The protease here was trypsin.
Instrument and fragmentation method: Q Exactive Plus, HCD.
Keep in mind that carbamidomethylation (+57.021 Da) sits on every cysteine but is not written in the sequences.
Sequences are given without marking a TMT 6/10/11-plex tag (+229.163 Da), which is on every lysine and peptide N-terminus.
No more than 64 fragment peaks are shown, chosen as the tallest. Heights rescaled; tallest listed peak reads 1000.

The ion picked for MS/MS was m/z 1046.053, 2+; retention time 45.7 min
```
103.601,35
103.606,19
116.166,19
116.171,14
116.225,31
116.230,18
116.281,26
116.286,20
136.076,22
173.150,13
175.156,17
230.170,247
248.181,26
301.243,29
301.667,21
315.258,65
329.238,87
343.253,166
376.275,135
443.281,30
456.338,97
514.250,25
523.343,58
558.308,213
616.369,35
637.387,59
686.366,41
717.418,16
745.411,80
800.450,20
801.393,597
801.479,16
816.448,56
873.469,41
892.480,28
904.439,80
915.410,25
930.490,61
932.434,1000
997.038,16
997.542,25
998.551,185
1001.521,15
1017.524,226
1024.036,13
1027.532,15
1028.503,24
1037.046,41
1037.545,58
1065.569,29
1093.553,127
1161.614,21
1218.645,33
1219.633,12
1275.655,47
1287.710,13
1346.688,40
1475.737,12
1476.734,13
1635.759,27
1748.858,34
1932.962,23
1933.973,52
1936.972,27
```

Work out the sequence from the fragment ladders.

From precursor m/z 1046.053 and charge 2+, the neutral mass comes to 2090.091 Da.

The y series goes from the C-terminus, and its starting value is water plus a proton (19.018):
y1 376.275: +357.257 = K(+229.16)
y2 523.343: +147.068 = F
y3 637.387: +114.044 = N
y4 800.450: +163.063 = Y
y6 998.551: +198.101 = a gap consistent with P + T
y7 1161.614: +163.063 = Y
y8 1218.645: +57.031 = G
y9 1275.655: +57.010 = G
y10 1346.688: +71.033 = A
y11 1475.737: +129.049 = E
y12 1635.759: +160.022 = C(+57.02)
y13 1748.858: +113.099 = L/I
From the last y ion to the intact peptide (MH+): 342.24 = L/I with the terminal +229.16

Start at 1.007 (a proton) and follow the b series from the N-terminus:
b1 343.253: +342.246 = L/I with the terminal +229.16
b2 456.338: +113.085 = L/I
b3 616.369: +160.031 = C(+57.02)
b4 745.411: +129.042 = E
b5 816.448: +71.037 = A
b6 873.469: +57.021 = G
b7 930.490: +57.021 = G
b8 1093.553: +163.063 = Y

What the steps support is LLCEAGGY<gap 198.101>YNFK; they leave the rest open. L is written for L/I.

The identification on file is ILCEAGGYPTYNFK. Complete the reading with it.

Gap 198.101 -> PT (198.100)
Whole peptide: calculated 2090.091 Da, measured 2090.091.

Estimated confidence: 99%
Peak labels:
230.170 intact tag
998.551 y6
343.253 b1
376.275 y1
1093.553 b8
456.338 b2
745.411 b4
315.258 a1
930.490 b7
637.387 y3
1037.545 p-NH3(2+)
523.343 y2
816.448 b5
1275.655 y9
1037.046 p-H2O(2+)
873.469 b6
1346.688 y10
616.369 b3
1748.858 y13
1218.645 y8
1635.759 y12
136.076 imm. Y
1161.614 y7
800.450 y4
717.418 a4
1476.734 y11+i
1475.737 y11